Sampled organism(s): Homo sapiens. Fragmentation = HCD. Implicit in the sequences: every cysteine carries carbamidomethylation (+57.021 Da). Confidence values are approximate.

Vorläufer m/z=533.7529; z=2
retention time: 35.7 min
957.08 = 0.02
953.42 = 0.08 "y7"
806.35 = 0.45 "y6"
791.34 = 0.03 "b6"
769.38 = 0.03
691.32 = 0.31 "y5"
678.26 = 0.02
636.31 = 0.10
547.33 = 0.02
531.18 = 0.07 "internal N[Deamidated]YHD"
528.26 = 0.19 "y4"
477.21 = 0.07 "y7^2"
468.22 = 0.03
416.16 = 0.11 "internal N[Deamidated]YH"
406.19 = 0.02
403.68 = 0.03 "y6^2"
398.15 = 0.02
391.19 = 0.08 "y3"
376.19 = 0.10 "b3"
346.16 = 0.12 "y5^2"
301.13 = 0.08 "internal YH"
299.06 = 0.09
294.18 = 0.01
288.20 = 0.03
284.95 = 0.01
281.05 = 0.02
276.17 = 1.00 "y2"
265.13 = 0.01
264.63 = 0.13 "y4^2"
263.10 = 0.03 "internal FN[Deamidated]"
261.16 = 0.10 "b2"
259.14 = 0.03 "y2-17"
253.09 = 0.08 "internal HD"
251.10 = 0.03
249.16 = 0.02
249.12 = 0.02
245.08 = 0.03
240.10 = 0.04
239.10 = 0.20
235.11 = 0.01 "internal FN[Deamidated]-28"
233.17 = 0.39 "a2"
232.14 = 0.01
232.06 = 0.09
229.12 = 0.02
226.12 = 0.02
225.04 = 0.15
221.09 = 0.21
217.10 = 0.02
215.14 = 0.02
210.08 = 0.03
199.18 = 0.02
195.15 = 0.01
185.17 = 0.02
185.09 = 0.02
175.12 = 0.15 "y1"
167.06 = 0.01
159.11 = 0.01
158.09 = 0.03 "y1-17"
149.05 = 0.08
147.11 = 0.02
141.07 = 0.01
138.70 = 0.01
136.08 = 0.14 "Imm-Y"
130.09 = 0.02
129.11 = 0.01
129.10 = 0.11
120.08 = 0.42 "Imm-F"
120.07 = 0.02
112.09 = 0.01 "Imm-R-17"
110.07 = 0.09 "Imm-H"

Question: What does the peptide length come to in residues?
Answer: The peptide has 8 residues.

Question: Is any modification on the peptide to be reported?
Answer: Yes. Modification(s): deamidation on N3.

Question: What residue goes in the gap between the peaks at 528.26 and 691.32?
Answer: Subtraction gives 163.06, which matches the residue mass of tyrosine (Y) (163.06).

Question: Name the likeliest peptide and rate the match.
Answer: LFN[Deamidated]YHDTR - 0.99